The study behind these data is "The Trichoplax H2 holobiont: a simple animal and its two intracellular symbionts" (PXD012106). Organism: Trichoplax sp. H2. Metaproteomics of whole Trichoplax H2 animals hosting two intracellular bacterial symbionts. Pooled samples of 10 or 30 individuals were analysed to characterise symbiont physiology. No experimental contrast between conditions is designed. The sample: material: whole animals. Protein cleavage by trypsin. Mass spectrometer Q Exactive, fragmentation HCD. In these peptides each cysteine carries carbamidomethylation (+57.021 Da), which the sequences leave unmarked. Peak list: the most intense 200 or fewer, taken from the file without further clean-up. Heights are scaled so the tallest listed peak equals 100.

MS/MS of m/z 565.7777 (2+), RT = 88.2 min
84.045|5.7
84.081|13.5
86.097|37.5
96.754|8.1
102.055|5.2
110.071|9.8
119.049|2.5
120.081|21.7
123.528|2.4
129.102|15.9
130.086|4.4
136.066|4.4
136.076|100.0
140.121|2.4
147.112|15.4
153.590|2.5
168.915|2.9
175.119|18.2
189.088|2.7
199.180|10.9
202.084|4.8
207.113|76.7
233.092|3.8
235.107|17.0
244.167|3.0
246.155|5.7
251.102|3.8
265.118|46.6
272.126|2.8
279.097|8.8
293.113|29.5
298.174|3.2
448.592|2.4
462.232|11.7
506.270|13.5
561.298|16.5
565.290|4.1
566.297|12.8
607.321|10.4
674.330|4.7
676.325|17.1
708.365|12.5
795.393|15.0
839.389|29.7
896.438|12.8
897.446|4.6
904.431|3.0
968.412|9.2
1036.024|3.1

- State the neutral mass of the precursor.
  It is 1129.541 Da, since (m/z − 1.00728) × 2 gives that value.

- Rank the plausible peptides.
  SFTSTTPAYR - 99%

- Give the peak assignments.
  136.076 imm(Y), 207.113 a2, 120.081 imm(F), 175.119 y1, 235.107 b2, 795.393 y7, 506.270 y4, 896.438 y8, 708.365 y6, 607.321 y5, 897.446 y8 iso1, 189.088 int TS
Apparently also in the isolation window: YEYDVSEAR/2 at m/z 566.25, with 246.155 y2, 293.113 b2, 462.232 y4, 561.298 y5, 676.325 y6, 839.389 y7